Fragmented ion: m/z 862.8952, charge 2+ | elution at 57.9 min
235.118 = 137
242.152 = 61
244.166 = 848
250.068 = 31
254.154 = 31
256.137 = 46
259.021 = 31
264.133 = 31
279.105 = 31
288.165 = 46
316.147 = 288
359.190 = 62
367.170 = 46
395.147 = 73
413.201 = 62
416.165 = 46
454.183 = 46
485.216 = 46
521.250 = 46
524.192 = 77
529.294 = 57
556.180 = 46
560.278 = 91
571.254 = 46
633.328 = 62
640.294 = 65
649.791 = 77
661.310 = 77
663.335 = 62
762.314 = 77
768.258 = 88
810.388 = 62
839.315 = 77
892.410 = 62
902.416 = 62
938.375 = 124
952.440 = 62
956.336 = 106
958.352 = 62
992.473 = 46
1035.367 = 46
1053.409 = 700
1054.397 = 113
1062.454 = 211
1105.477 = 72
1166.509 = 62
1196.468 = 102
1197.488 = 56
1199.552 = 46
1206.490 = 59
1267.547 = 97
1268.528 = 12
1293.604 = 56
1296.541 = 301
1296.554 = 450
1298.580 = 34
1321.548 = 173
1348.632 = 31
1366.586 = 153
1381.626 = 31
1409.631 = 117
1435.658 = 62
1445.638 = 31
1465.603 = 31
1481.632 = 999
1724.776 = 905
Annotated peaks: {"y2 +PK": 244.166, "y3 +D": 359.190, "y5 +AV": 529.294, "y8 +EED": 902.416, "y9 +C[Carbamidomethyl]": 1062.454, "y11 +PH": 1296.554, "y12 +L": 1409.631, "b3 +SDI": 316.147, "b6 +LPH": 663.335, "b10": 1196.468, "b11 +A": 1267.547, "b12 +V": 1366.586, "b13 +D": 1481.632, "prec": 1724.776, "internal-PH": 235.118, "internal-PHC[Carbamidomethyl]": 395.147, "internal-PHC[Carbamidomethyl]E": 524.192, "internal-HC[Carbamidomethyl]EE": 556.180, "internal-PHC[Carbamidomethyl]EED": 768.258}
Peptide call: SDILPHC[Carbamidomethyl]EEDAVDPK
Confidence: 0.99
Modified residues: carbamidomethylation on C7
Calculated mass: 1723.7723 Da
Mass error: +2.0 ppm
Intensity explained: 57%
Bonds covered: 8 of 14
Observed mass: 1723.776 Da
Stretches of unproven order: S1-I3, P5-H6, E8-D10, P14-K15

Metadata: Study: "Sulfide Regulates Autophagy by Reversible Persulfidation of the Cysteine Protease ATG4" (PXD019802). Origin (species): Arabidopsis thaliana. Leaf proteins were tag-switch labelled and persulfidated proteins enriched on streptavidin beads, TCA/acetone precipitated and trypsin digested. Analysis by nano-LC-MS/MS on a TripleTOF 5600, with DDA for the spectral library and SWATH-DIA for quantitation. The enzyme used for digestion was trypsin. Note that the instrument was TripleTOF 5600.